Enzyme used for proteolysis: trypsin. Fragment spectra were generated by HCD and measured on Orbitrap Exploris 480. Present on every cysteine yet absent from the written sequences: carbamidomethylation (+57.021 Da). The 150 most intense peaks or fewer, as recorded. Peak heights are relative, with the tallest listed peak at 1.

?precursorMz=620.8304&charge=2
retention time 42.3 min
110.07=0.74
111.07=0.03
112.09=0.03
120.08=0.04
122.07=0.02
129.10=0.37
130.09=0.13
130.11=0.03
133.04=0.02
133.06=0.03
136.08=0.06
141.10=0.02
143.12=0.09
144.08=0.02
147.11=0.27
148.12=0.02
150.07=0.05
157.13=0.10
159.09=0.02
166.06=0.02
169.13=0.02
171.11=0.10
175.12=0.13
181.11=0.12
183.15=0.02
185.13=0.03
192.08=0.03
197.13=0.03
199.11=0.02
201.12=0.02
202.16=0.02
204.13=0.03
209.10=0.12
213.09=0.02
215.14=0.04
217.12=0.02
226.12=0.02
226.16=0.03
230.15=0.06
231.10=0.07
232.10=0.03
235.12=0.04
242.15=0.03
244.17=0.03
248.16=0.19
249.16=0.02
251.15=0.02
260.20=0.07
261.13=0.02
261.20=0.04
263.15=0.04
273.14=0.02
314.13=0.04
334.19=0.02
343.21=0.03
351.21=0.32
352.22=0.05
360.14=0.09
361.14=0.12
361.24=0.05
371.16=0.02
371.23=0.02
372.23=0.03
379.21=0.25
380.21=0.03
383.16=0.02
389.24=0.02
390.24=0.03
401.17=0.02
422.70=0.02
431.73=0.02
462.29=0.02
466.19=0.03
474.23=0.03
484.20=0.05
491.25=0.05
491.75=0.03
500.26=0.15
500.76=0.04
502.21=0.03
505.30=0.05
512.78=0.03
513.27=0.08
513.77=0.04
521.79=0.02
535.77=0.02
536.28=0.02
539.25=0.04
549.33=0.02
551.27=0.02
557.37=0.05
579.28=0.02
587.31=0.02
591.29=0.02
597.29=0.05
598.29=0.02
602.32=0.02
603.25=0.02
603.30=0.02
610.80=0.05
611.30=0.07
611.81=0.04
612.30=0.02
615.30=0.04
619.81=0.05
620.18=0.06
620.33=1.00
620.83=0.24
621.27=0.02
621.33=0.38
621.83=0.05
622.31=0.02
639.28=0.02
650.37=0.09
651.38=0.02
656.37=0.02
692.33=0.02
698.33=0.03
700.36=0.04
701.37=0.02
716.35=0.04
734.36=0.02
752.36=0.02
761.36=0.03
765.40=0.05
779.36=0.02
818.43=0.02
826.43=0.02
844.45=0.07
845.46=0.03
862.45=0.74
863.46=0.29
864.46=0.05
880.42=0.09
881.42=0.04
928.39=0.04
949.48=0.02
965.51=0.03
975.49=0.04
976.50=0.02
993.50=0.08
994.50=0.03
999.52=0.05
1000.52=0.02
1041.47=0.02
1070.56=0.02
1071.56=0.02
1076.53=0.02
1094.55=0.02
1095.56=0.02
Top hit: GLAHPDTSTLTK (confidence 0.99)
PTMs: none; Theoretical neutral mass: 1239.6459 Da; Precursor mass error: +0.3 ppm; Backbone bonds with an ion: 10 of 11; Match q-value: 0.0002; Peptide ends: one end was not made by the enzyme; Residues the ladder does not order: G1-L2
Fragment annotation: 110.07 (imm(H)), 862.45 (y8), 129.10 (y1-H2O), 351.21 (a4), 863.46 (y8 isotope), 147.11 (y1), 379.21 (b4), 620.83 (precursor 2+), 248.16 (y2), 500.26 (y9 2+), 130.09 (y1-NH3), 181.11 (int AH-CO), 209.10 (int AH), 171.11 (b2), 157.13 (int LA-CO), 143.12 (a2), 650.37 (y6), 880.42 (b9), 993.50 (b10), 844.45 (y8-H2O), 230.15 (y2-H2O), 491.25 (y9-H2O 2+), 864.46 (y8 2nd isotope), 352.22 (a4 isotope), 361.24 (y3), 999.52 (y9), 765.40 (y7), 314.13 (int PDT), 975.49 (b10-H2O), 615.30 (int PDTSTL), 215.14 (int TL), 235.12 (int HP), 500.76 (y9 2+ isotope), 881.42 (b9 isotope), 197.13 (int TL-H2O), 185.13 (int LA), 380.21 (b4 isotope), 491.75 (y9-H2O 2+ isotope), 130.11 (y1-H2O isotope), 761.36 (b8-H2O), 502.21 (int PDTST), 994.50 (b10 isotope), 845.46 (y8-H2O isotope), 242.15 (b3), 111.07 (imm(H) isotope), 1094.55 (b11), 779.36 (b8), 1076.53 (b11-H2O), 1070.56 (y10), 249.16 (y2 isotope), 976.50 (b10-H2O isotope), 535.77 (y10 2+), 651.38 (y6 isotope), 549.33 (y5), 536.28 (y10 2+ isotope), 1000.52 (y9 isotope), 148.12 (y1 isotope), 213.09 (int PD), 462.29 (y4), 431.73 (y8 2+), 1071.56 (y10 isotope), 1095.56 (b11 isotope), 401.17 (int PDTS), 591.29 (b6), 692.33 (b7)